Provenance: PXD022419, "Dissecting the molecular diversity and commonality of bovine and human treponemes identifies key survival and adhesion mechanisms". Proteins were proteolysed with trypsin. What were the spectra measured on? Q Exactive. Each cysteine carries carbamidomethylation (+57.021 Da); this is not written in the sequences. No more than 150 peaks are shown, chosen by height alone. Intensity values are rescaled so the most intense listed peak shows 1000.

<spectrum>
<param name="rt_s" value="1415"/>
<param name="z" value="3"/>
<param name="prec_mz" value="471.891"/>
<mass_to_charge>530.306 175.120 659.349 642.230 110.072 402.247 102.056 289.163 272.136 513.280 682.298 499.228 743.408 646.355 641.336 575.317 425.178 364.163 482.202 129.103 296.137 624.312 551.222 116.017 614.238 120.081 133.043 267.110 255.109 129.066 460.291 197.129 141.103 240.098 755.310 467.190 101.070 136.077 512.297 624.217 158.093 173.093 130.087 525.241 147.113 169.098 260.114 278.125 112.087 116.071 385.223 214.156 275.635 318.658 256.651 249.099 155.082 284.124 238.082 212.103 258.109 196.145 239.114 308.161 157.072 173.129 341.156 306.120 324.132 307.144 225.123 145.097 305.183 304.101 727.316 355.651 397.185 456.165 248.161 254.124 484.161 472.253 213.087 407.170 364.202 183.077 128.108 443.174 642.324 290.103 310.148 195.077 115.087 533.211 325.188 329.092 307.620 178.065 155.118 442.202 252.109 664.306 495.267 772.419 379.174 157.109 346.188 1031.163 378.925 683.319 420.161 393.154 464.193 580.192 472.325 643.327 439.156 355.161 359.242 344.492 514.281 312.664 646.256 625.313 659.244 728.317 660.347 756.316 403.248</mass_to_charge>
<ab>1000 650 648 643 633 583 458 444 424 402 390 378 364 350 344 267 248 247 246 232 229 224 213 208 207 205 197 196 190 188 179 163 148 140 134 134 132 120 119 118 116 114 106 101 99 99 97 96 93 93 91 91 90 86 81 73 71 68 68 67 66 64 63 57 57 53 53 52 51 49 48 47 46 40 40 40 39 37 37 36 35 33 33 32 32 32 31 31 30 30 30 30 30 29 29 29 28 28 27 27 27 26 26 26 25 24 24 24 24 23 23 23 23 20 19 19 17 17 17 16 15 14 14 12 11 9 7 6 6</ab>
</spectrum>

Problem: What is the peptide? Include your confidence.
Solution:
1) GTHEGCIEQINR	99%

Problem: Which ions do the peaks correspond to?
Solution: 101.07 Q immonium, 102.06 E immonium, 110.07 H immonium, 112.09 R-NH3 immonium, 133.04 C(cam) immonium, 157.11 y(1)-H2O, 158.09 y(1)-NH3, 175.12 y(1), 239.11 int(TH), 240.10 int(EQ-H2O), 249.10 int(HE-H2O), 258.11 int(EQ), 267.11 int(HE), 272.14 y(2)-NH3, 278.13 b(3)-H2O, 289.16 y(2), 296.14 b(3), 306.12 int(HEG-H2O), 324.13 int(HEG), 385.22 y(3)-NH3, 397.19 a(4), 402.25 y(3), 403.25 y(3) 13C, 407.17 b(4)-H2O, 425.18 b(4), 464.19 b(5)-H2O, 482.20 b(5), 484.16 int(HEGC), 512.30 y(4)-H2O, 513.28 y(4)-NH3, 514.28 y(4)-NH3 13C, 530.31 y(4), 614.24 a(6), 624.22 b(6)-H2O, 641.34 y(5)-H2O, 642.23 b(6), 642.32 y(5)-NH3, 643.33 y(5)-NH3 13C, 659.35 y(5), 660.35 y(5) 13C, 727.32 a(7), 728.32 a(7) 13C, 755.31 b(7), 756.32 b(7) 13C